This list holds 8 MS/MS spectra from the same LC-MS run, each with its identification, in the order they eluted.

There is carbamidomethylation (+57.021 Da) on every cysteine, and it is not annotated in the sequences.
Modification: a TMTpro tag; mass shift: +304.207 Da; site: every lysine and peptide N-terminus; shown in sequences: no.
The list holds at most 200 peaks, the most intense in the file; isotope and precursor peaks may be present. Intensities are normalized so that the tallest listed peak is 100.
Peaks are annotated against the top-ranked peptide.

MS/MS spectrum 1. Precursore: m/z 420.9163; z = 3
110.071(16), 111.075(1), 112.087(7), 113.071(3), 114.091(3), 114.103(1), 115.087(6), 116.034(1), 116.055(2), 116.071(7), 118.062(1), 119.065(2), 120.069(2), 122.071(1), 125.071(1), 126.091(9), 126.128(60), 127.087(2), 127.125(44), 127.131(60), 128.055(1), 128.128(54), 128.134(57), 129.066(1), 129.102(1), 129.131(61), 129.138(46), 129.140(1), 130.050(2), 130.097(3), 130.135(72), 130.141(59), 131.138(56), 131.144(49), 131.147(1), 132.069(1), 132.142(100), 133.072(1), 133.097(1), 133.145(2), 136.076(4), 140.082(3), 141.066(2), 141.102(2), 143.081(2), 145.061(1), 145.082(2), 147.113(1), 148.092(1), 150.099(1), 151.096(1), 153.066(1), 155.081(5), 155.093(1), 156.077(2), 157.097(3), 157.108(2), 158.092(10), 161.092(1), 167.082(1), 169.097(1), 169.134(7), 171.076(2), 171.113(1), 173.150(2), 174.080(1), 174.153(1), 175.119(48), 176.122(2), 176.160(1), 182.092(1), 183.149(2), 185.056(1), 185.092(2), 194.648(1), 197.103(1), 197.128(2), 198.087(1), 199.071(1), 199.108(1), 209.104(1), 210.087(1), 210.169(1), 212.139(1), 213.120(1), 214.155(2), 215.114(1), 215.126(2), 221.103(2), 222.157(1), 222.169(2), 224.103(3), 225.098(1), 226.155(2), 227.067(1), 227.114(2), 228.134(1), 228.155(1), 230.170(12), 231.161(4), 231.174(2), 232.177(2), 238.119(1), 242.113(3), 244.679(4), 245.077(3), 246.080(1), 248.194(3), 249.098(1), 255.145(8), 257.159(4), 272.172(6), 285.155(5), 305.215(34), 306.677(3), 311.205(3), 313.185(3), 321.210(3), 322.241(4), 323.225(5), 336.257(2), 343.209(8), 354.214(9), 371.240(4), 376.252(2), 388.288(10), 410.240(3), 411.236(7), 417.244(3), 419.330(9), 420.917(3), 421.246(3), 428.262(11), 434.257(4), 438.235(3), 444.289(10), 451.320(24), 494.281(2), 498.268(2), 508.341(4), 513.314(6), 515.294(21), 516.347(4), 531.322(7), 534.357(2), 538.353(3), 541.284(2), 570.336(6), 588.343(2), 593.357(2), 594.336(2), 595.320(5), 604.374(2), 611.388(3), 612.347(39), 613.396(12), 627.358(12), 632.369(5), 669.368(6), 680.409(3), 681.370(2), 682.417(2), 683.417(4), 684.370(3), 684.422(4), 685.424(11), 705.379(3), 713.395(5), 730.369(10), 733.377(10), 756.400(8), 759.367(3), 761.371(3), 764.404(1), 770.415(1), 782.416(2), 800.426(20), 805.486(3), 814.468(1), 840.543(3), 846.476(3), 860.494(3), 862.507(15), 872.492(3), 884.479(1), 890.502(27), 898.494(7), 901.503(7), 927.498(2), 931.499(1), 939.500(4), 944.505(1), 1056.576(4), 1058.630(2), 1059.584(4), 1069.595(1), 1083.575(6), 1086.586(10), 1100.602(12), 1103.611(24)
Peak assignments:
112.09 immonium R-NH3
126.13 reporter ion
127.13 reporter ion
127.13 reporter ion
128.13 reporter ion
128.13 reporter ion
129.13 reporter ion
129.14 reporter ion
129.14 reporter ion
130.14 reporter ion
130.14 reporter ion
131.14 reporter ion
131.14 reporter ion
131.15 reporter ion
132.14 reporter ion
133.15 reporter ion
157.11 y1-H2O
158.09 y1-NH3
175.12 y1
176.12 y1 isotope
224.10 int. PSG-H2O
231.16 b1^2
242.11 int. PSG
257.16 y2-NH3
305.22 tag ion
306.68 y6^2
354.21 y3-NH3
371.24 y3
411.24 y4-NH3
417.24 b5^2
420.92 precursor^3
428.26 y4
438.24 int. PSGPV
494.28 b7^2
498.27 y5-NH3
515.29 y5
531.32 b2-NH3
594.34 y6-H2O
595.32 y6-NH3
612.35 y6
632.37 b3-NH3
713.40 y7
782.42 y8-H2O
800.43 y8
862.51 a6
872.49 b6-H2O
890.50 b6
1069.60 b8-NH3
Possible peptides:
1. RSTPSGPVR [secure, 99%]
Elemental formula: C47[13C]7H94N16[15N]2O16
Precursor error: -0.0 ppm
Cleavages seen: 8 of 8
Residues the ladder does not order: none

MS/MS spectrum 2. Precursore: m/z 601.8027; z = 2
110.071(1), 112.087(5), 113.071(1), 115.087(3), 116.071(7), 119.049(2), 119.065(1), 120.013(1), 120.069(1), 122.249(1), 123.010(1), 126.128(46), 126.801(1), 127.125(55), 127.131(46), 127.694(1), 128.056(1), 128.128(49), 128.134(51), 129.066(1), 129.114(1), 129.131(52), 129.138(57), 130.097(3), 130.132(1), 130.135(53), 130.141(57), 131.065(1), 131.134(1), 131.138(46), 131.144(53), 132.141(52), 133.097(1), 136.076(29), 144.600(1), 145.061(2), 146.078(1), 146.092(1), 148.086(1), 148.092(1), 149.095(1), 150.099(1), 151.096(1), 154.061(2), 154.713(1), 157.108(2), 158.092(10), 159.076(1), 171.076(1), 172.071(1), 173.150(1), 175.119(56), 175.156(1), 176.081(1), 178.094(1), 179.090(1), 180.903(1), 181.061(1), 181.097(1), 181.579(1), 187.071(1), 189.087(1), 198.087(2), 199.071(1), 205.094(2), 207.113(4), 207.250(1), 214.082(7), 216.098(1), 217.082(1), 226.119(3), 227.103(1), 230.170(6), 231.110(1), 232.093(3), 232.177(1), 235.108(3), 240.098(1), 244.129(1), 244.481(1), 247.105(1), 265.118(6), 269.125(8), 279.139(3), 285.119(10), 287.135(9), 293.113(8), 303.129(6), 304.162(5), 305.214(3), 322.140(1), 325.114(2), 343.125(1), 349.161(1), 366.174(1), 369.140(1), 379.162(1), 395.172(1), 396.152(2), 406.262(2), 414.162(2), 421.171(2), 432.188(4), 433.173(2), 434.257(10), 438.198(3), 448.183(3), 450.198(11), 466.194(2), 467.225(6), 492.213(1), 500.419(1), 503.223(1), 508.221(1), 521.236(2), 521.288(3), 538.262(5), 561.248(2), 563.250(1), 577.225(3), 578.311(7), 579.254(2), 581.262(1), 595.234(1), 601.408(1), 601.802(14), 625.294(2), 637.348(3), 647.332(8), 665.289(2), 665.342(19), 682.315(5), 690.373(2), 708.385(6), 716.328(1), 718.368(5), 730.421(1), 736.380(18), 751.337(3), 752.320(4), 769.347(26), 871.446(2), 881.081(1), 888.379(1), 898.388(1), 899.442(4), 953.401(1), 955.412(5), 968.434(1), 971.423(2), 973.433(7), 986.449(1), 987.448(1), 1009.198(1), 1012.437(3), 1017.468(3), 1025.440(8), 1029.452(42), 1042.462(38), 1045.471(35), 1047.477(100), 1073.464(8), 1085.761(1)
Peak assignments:
112.09 immonium R-NH3
126.13 reporter ion
127.13 reporter ion
127.13 reporter ion
128.13 reporter ion
128.13 reporter ion
129.11 immonium R
129.13 reporter ion
129.14 reporter ion
130.13 reporter ion
130.14 reporter ion
130.14 reporter ion
131.13 reporter ion
131.14 reporter ion
131.14 reporter ion
132.14 reporter ion
136.08 immonium Y
157.11 y1-H2O
158.09 y1-NH3
175.12 y1
198.09 int. GSA-H2O
214.08 int. SGS-H2O
216.10 int. GSA
232.09 int. SGS
287.14 y2-NH3
303.13 int. SGSA
304.16 y2
305.21 tag ion
322.14 int. SAY
379.16 int. GSAY
406.26 a1
434.26 b1
450.20 y3-NH3
467.23 y3
521.24 y4-NH3
521.29 b2
538.26 y4
578.31 b3
601.80 precursor^2
625.29 y5
637.35 a4
647.33 b4-H2O
665.29 y6-NH3
665.34 b4
682.32 y6
708.39 a5
718.37 b5-H2O
736.38 b5
751.34 y7-H2O
752.32 y7-NH3
769.35 y7
871.45 a6
899.44 b6
Possible peptides:
1. ESGSAYER [secure, 99%]
Elemental formula: C44[13C]7H80N12[15N]2O19
Precursor error: +0.7 ppm
Cleavages seen: 7 of 7
Species: Mus musculus
Residues the ladder does not order: none

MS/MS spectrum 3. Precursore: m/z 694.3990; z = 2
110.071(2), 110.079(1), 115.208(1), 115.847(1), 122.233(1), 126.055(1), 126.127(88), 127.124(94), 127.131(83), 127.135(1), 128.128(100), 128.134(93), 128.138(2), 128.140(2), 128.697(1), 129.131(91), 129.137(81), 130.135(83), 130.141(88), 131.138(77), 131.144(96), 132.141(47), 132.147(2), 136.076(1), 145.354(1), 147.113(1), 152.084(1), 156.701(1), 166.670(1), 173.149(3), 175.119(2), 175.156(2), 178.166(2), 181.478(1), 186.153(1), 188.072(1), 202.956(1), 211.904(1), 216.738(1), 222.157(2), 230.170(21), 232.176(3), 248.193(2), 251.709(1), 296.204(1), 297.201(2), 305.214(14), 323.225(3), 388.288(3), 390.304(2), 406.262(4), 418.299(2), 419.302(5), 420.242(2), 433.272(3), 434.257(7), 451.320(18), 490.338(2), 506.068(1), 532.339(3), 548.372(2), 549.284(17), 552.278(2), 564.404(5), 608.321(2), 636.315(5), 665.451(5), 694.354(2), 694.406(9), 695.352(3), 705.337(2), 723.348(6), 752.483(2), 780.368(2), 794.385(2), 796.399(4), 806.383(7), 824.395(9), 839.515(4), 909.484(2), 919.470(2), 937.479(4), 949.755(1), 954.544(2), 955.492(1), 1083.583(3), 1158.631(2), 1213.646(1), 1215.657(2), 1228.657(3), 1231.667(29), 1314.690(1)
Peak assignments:
126.13 reporter ion
127.12 reporter ion
127.13 reporter ion
127.14 reporter ion
128.13 reporter ion
128.13 reporter ion
128.14 reporter ion
128.14 reporter ion
129.13 reporter ion
129.14 reporter ion
130.14 reporter ion
130.14 reporter ion
131.14 reporter ion
131.14 reporter ion
132.14 reporter ion
132.15 reporter ion
305.21 tag ion
406.26 a1
434.26 b1
451.32 y1
549.28 b2
564.40 y2
608.32 a3
636.32 b3
665.45 y3
695.35 a4
705.34 b4-H2O
723.35 b4
752.48 y4
796.40 a5
806.38 b5-H2O
824.40 b5
839.52 y5
909.48 a6
919.47 b6-H2O
937.48 b6
954.54 y6
Possible peptides:
1. EDSSTLK [secure, 99%]
Elemental formula: C47[13C]14H104N10[15N]4O21
Precursor error: -1.2 ppm
Cleavages seen: 6 of 6
Species: Mus musculus
Residues the ladder does not order: none

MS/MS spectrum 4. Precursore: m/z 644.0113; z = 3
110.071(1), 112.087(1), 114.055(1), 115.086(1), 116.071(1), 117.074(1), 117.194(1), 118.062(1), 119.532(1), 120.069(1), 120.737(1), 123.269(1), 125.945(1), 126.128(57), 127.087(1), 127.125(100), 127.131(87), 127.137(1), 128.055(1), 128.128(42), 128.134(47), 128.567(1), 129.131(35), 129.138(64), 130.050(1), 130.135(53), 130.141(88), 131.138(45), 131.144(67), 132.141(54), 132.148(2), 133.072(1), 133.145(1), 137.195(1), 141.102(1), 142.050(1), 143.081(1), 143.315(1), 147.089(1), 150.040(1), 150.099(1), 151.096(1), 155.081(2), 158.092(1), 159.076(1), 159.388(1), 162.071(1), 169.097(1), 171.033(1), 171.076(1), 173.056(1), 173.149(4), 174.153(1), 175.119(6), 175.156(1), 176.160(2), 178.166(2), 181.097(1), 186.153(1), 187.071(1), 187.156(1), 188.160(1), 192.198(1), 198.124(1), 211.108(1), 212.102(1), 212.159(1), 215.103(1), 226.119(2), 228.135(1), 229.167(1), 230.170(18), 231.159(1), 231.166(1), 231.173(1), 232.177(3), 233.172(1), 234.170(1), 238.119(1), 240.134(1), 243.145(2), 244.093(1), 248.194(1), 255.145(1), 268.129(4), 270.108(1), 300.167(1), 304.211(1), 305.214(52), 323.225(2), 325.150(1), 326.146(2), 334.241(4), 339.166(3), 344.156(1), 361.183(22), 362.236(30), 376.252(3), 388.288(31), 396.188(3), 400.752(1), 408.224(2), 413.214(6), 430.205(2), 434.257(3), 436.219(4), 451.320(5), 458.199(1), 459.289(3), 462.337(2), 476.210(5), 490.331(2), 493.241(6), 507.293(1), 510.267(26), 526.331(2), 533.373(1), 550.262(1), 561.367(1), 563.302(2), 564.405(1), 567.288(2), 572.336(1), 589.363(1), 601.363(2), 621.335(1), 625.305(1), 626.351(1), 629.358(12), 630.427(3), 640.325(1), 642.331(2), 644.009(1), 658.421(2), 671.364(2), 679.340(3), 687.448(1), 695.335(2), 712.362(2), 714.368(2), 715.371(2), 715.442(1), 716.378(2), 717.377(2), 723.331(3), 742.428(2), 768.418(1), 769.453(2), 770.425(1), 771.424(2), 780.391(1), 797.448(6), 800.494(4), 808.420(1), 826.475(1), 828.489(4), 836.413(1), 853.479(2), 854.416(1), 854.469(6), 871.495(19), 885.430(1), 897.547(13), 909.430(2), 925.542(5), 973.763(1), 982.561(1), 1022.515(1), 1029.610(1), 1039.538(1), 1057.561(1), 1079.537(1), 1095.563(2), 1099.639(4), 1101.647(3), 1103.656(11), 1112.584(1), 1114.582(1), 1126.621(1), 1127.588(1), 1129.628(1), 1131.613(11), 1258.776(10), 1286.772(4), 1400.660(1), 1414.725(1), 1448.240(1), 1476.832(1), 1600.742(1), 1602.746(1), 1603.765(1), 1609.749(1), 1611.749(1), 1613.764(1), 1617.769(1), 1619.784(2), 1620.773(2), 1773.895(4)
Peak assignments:
112.09 immonium R-NH3
126.13 reporter ion
127.13 reporter ion
127.13 reporter ion
127.14 reporter ion
128.13 reporter ion
128.13 reporter ion
129.13 reporter ion
129.14 reporter ion
130.14 reporter ion
130.14 reporter ion
131.14 reporter ion
131.14 reporter ion
132.14 reporter ion
132.15 reporter ion
133.15 reporter ion
158.09 y1-NH3
175.12 y1
181.10 y3^2
305.21 tag ion
344.16 y3-NH3
361.18 y3
376.25 b1
458.20 y4-H2O
476.21 y4
507.29 b2
626.35 y8^2
644.01 precursor^3
679.34 b4
780.39 b5
909.43 b6
1022.52 b7
Possible peptides:
1. AMGDTEIKDGER [probable, 90%]
Elemental formula: C68[13C]14H138N18[15N]4O28S
Precursor error: -0.1 ppm
Cleavages seen: 9 of 11
Species: Mus musculus
Residues the ladder does not order: G3-D4, G10-E11

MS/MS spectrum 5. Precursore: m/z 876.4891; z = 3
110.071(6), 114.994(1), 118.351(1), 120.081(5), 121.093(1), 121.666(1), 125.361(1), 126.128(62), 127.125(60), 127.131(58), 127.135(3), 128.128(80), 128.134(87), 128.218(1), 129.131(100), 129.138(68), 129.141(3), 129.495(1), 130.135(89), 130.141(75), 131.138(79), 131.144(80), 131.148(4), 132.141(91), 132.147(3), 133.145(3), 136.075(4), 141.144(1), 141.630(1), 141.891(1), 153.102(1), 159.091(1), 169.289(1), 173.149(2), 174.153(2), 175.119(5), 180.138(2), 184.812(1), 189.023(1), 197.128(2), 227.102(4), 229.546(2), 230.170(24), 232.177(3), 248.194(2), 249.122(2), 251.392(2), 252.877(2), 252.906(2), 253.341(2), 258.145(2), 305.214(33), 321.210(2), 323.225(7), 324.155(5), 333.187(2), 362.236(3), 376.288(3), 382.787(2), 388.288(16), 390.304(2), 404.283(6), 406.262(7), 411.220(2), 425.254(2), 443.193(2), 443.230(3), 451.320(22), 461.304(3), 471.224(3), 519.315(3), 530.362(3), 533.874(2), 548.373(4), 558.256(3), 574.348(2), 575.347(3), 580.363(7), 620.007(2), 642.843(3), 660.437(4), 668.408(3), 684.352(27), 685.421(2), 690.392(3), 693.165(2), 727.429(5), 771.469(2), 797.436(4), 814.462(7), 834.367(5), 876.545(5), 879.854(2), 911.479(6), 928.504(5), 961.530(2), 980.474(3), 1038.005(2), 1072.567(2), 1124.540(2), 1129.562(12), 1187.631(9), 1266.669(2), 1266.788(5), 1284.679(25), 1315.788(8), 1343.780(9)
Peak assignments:
120.08 immonium F
126.13 reporter ion
127.13 reporter ion
127.13 reporter ion
127.14 reporter ion
128.13 reporter ion
128.13 reporter ion
129.13 reporter ion
129.14 reporter ion
129.14 reporter ion
130.14 reporter ion
130.14 reporter ion
131.14 reporter ion
131.14 reporter ion
131.15 reporter ion
132.14 reporter ion
132.15 reporter ion
133.15 reporter ion
136.08 immonium Y
305.21 tag ion
324.16 int. PPE
406.26 b1
451.32 y1
471.22 int. PPEF
558.26 int. PPEFS
580.36 y2
642.84 y8^2
660.44 int. LNK
684.35 b3
727.43 y3
797.44 b4
814.46 y4
911.48 b5
961.53 y5
1072.57 y6-H2O
1187.63 y7
1266.67 y8-H2O
1284.68 y8
1315.79 a6
1343.78 b6
Possible peptides:
1. TYDLNKPPEFSFEK [secure, 99%]
Elemental formula: C104[13C]21H190N20[15N]6O34
Precursor error: -0.4 ppm
Cleavages seen: 11 of 13
Species: Mus musculus
Residues the ladder does not order: Y2-D3, P8-E9

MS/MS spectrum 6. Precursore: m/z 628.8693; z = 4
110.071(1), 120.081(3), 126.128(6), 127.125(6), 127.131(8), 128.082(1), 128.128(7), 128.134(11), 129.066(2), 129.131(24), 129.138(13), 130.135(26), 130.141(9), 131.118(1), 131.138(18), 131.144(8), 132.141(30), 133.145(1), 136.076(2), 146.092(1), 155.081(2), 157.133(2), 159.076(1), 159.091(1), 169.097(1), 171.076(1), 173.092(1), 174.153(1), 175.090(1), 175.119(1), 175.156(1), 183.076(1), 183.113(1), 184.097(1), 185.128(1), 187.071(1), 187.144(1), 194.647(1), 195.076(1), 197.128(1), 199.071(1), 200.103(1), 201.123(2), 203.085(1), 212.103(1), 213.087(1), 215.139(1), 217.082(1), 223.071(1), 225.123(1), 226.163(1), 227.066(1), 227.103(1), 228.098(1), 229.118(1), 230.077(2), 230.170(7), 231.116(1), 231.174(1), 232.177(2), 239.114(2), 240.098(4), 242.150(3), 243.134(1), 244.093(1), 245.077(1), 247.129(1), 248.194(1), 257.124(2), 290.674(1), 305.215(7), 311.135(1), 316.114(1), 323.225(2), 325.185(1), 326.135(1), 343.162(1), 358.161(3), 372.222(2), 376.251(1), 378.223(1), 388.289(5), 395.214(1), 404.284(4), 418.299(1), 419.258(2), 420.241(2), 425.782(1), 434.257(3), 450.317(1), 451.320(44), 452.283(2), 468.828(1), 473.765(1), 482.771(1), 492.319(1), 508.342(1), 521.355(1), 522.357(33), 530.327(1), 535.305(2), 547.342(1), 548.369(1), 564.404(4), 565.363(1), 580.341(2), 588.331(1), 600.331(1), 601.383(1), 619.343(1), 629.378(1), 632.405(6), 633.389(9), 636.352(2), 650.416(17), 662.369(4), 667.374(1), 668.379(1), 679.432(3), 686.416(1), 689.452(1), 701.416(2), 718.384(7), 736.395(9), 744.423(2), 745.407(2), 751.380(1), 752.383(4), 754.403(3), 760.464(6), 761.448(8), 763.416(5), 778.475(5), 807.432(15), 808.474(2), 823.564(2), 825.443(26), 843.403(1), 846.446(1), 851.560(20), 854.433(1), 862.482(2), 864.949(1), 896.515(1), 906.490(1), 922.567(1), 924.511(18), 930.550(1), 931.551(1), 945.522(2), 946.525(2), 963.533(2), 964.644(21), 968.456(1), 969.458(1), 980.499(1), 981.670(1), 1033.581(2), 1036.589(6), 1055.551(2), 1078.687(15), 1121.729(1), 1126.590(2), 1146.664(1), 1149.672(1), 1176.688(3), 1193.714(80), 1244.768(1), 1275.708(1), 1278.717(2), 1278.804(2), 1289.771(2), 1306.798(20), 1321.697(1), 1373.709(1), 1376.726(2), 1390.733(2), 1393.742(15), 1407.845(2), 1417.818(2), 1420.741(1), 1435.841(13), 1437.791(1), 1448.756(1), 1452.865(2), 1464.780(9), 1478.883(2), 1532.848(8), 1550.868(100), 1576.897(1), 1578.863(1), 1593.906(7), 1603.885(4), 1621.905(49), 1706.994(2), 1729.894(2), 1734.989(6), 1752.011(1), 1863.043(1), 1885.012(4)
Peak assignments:
126.13 reporter ion
127.13 reporter ion
127.13 reporter ion
128.13 reporter ion
128.13 reporter ion
129.13 reporter ion
129.14 reporter ion
130.14 reporter ion
130.14 reporter ion
131.14 reporter ion
131.14 reporter ion
132.14 reporter ion
133.15 reporter ion
157.13 int. AL-CO
159.08 int. DA-CO
185.13 int. AL
187.07 int. DA
200.10 int. QA
201.12 int. DL-CO
215.14 int. LE-CO
217.08 int. ED-CO
225.12 int. LE-H2O
226.16 y1^2
227.07 int. ED-H2O
229.12 int. DL
230.08 int. ND
242.15 int. LQ
243.13 int. LE
245.08 int. ED
257.12 int. QQ
305.22 tag ion
316.11 int. EDA
343.16 int. LND
358.16 int. DLE
419.26 b1
451.32 y1
522.36 y2
632.41 y3-H2O
633.39 y3-NH3
650.42 y3
760.46 y4-H2O
761.45 y4-NH3
778.48 y4
823.56 a2
851.56 b2
964.64 b3
1078.69 b4
1176.69 b5-NH3
1193.71 b5
1278.80 a6
1289.77 b6-NH3
1306.80 b6
1407.85 a7
1417.82 b7-H2O
1435.84 b7
1532.85 b8-H2O
1550.87 b8
1593.91 a9
1603.89 b9-H2O
1621.91 b9
1706.99 a10
1734.99 b10
1863.04 b11
Possible peptides:
1. NKLNDLEDALQQAK [secure, 99%]
Elemental formula: C91[13C]21H189N23[15N]6O34
Precursor error: +0.1 ppm
Cleavages seen: 13 of 13
Species: Homo sapiens
Residues the ladder does not order: none
Probably co-isolated: ELDTVTLEDIK, 3+, precursor 628.70. Ions: b2 547.34, y2 564.40, b3 662.37, y3 679.43, b4 763.42, y4 808.47, b5 862.48, b6 963.53

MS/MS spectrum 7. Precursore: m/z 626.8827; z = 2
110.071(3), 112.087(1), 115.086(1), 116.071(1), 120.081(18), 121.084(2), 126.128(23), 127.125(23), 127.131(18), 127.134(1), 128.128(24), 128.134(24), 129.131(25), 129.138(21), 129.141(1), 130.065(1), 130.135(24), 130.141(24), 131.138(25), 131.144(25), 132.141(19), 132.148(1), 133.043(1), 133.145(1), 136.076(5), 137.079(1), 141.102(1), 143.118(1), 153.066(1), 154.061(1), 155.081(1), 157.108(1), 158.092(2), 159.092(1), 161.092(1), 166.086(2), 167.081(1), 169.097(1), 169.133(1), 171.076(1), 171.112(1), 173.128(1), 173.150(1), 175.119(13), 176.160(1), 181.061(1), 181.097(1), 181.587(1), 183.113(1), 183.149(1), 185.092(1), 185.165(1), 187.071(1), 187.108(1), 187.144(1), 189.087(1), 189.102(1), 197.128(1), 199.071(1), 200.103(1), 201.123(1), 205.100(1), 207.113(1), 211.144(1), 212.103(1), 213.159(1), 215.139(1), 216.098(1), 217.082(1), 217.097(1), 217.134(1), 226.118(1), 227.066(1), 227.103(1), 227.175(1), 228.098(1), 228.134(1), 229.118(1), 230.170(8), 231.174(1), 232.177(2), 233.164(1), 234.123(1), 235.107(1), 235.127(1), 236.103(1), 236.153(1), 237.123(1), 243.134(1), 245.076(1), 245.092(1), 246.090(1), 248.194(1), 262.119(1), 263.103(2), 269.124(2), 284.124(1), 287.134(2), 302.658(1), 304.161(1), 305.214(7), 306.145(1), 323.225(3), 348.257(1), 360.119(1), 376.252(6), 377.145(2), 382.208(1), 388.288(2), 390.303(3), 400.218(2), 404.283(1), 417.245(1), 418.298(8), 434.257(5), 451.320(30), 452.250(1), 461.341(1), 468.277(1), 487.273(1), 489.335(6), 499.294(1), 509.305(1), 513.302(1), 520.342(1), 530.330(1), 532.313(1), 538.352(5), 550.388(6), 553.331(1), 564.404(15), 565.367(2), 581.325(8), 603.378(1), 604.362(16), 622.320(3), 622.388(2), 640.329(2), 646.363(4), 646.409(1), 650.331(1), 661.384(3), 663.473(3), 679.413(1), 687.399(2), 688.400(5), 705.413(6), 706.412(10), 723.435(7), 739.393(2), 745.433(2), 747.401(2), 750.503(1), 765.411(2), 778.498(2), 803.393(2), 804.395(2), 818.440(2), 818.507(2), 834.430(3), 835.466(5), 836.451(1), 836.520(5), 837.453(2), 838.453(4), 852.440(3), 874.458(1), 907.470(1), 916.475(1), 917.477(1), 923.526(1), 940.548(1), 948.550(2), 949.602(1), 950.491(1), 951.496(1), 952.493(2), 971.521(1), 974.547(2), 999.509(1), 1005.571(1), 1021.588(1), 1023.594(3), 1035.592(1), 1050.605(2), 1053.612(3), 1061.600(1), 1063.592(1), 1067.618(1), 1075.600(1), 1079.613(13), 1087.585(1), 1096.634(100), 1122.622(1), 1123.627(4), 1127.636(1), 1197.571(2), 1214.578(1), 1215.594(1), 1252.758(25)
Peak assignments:
112.09 immonium R-NH3
120.08 immonium F
121.08 immonium F isotope
126.13 reporter ion
127.13 reporter ion
127.13 reporter ion
127.13 reporter ion
128.13 reporter ion
128.13 reporter ion
129.13 reporter ion
129.14 reporter ion
129.14 reporter ion
130.14 reporter ion
130.14 reporter ion
131.14 reporter ion
131.14 reporter ion
132.14 reporter ion
132.15 reporter ion
133.15 reporter ion
157.11 y1-H2O
158.09 y1-NH3
175.12 y1
287.13 y2-NH3
304.16 y2
305.21 tag ion
390.30 a1
400.22 y3-NH3
417.25 y3
418.30 b1
513.30 y4-NH3
530.33 y4
565.37 b2
622.39 b3
688.40 y6
723.44 b4
818.44 y7-NH3
818.51 b5-H2O
835.47 y7
836.52 b5
949.60 b6
1252.76 precursor
Possible peptides:
1. LFGTLLER [probable, 85%]
2. LFGTILER [outside chance, 10%]
Leucine and isoleucine cannot be told apart here.
Elemental formula: C52[13C]7H98N12[15N]2O15
Precursor error: -0.3 ppm
Cleavages seen: 7 of 7
Residues the ladder does not order: none
Probably co-isolated: ALDTMNFDVIK, 3+, precursor 625.69. Ions: y1 451.32, b2 489.34, y2 564.40, b3 604.36, y3 663.47, b4 705.41, y4 778.50, b5 836.45, b6 950.49

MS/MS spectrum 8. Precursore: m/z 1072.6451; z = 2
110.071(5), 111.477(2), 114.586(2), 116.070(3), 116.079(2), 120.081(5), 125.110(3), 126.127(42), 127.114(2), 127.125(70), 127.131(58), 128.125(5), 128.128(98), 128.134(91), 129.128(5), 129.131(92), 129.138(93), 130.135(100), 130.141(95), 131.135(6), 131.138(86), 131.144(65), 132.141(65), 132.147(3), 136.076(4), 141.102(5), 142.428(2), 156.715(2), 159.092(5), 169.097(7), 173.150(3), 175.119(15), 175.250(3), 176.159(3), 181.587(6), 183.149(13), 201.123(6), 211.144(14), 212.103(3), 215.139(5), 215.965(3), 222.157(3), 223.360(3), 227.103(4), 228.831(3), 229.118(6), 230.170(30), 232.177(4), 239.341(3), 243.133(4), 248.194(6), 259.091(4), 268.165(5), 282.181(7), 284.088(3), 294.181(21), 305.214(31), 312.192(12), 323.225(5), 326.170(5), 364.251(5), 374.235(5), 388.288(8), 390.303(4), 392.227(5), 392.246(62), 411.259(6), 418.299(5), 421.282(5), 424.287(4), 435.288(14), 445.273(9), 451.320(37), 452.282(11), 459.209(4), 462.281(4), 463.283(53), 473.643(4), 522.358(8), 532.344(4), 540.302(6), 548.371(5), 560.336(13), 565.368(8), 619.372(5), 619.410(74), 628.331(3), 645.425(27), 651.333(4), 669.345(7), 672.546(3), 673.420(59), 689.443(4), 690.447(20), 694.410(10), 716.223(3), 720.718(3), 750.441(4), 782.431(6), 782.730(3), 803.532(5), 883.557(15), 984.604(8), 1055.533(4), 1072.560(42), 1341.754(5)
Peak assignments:
126.13 reporter ion
127.13 reporter ion
127.13 reporter ion
128.13 reporter ion
128.13 reporter ion
128.13 reporter ion
129.13 reporter ion
129.13 reporter ion
129.14 reporter ion
130.14 reporter ion
130.14 reporter ion
131.14 reporter ion
131.14 reporter ion
131.14 reporter ion
132.14 reporter ion
132.15 reporter ion
141.10 int. AP-CO
169.10 int. AP
183.15 int. PL-CO
201.12 int. TV
211.14 int. PL
215.14 int. LT
229.12 int. VE
243.13 int. EL
259.09 int. EE
282.18 int. APL
294.18 int. PLT-H2O
305.21 tag ion
312.19 int. PLT
364.25 a1
392.25 b1
411.26 int. PLTV
421.28 int. PLPL
435.29 a2
445.27 b2-H2O
451.32 y1
459.21 int. TVEE
463.28 b2
522.36 y2
532.34 a3
540.30 int. PLTVE
560.34 b3
619.41 y3
645.43 a4
669.35 int. PLTVEE
673.42 b4
690.45 y4
803.53 y5
883.56 b6
984.60 b7
1341.75 b10
Possible peptides:
1. SAPLPLTVEELAPAK [secure, 99%]
Elemental formula: C86[13C]14H168N18[15N]4O28
Precursor error: +0.3 ppm
Cleavages seen: 11 of 14
Species: Mus musculus
Residues the ladder does not order: P5-L6, V8-E10

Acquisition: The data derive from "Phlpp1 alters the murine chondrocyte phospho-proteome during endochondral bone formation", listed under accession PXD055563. The sample originates from Mus musculus. Peptides were generated by digestion with trypsin. Spectra from Orbitrap Fusion Lumos.